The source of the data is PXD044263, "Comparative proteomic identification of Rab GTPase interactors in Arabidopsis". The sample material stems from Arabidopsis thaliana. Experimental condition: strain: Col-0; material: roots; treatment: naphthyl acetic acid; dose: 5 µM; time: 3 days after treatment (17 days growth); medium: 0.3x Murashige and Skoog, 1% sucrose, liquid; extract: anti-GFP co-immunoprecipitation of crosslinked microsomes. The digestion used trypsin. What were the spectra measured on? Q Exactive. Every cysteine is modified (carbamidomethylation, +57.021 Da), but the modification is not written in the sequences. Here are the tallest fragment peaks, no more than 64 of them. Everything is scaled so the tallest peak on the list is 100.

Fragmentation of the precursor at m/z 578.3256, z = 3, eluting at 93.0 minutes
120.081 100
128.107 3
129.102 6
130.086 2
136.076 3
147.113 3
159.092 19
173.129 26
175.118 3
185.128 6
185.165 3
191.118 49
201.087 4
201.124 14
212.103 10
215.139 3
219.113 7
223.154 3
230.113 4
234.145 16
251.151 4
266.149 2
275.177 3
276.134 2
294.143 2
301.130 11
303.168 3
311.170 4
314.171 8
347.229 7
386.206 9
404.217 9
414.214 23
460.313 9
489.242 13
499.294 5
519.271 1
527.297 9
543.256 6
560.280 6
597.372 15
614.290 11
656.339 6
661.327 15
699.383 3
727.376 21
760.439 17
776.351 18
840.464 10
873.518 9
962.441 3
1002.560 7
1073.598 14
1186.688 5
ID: AFQTVLAEIYHIISK [99%]
Monoisotopic mass: 1731.9560 Da; Explained intensity: 69%; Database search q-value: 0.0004; Residues the ladder does not order: A1-F2, Q3-V5
Fragment annotation: {"y1": 147.11, "y2": 234.15, "y3": 347.23, "y4": 460.31, "y5": 597.37, "y6": 760.44, "y7": 873.52, "y8": 1002.56, "y9": 1073.60, "y10": 1186.69, "b2": 219.11, "y1-H2O": 129.10, "y1-NH3": 130.09, "a2": 191.12, "int(TV-CO)": 173.13, "int(LA)": 185.13, "int(AE)": 201.09, "int(TV)": 201.12, "int(QT-H2O)": 212.10, "int(HI-CO)": 223.15, "int(QT)": 230.11, "int(HI)": 251.15, "int(FQ)": 276.13, "int(YH)": 301.13, "int(LAE)": 314.17, "int(IYH)": 414.21, "int(IYHI)": 527.30, "int(EIYH)": 543.26, "imm. F": 120.08, "imm. Y": 136.08}